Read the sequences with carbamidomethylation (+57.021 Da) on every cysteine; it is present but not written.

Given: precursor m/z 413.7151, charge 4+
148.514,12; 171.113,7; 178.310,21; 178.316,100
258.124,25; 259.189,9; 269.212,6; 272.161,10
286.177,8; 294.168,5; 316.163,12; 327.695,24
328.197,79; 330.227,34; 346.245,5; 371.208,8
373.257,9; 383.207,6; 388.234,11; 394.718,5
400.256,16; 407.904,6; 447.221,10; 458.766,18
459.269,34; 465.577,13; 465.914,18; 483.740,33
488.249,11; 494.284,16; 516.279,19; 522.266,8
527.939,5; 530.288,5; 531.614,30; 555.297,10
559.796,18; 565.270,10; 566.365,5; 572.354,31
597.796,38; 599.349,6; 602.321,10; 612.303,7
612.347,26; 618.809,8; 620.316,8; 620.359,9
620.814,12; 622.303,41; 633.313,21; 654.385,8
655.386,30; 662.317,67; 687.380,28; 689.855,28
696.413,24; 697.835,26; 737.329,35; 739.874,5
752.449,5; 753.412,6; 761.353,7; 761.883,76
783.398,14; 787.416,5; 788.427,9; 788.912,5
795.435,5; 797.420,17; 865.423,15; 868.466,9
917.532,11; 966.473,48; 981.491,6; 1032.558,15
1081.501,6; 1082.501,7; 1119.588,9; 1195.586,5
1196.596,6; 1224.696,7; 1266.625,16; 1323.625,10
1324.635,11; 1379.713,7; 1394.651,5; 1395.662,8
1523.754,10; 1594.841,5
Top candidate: AWLM(+15.99)SDKTDLEAKK (confidence 99%)
Error: +1.6 ppm
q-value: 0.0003
Source protein: Mannosyl-oligosaccharide 1,2-alpha-mannosidase IA (MAN1A1, P33908)
Species: Homo sapiens
Neutral mass: 1650.831 Da
What each peak is:
  258.124 b2
  259.189 z2
  286.177 y5-NH3²⁺
  330.227 z3
  346.245 y3
  371.208 b3
  388.234 c3
  394.718 z7²⁺
  458.766 z8²⁺
  459.269 z4
  465.577 y12³⁺
  465.914 y12³⁺ 13C
  483.740 c8²⁺
  516.279 z9²⁺
  522.266 z13³⁺
  559.796 z10²⁺
  572.354 z5
  597.796 c10²⁺
  622.303 c5
  633.313 z11²⁺
  662.317 c11²⁺
  687.380 z6
  689.855 z12²⁺
  697.835 c12²⁺
  737.329 c6
  761.883 c13²⁺
  787.416 y7-NH3
  788.427 z7
  865.423 c7
  917.532 z8+H
  966.473 c8
  1032.558 z9+H
  1081.501 c9
  1082.501 c9 13C
  1119.588 z10+H
  1266.625 z11+H
  1323.625 c11
  1324.635 c11 13C
  1379.713 z12+H
  1394.651 c12
  1395.662 c12 13C

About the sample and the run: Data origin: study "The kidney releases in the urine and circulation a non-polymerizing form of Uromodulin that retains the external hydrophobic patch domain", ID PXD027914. In terms of species, the sample is from Homo sapiens. Sample details: method: Orbitrap Fusion Lumos, trypsin digest, EThcD. Protein digestion was performed with trypsin. Fragmentation = EThcD.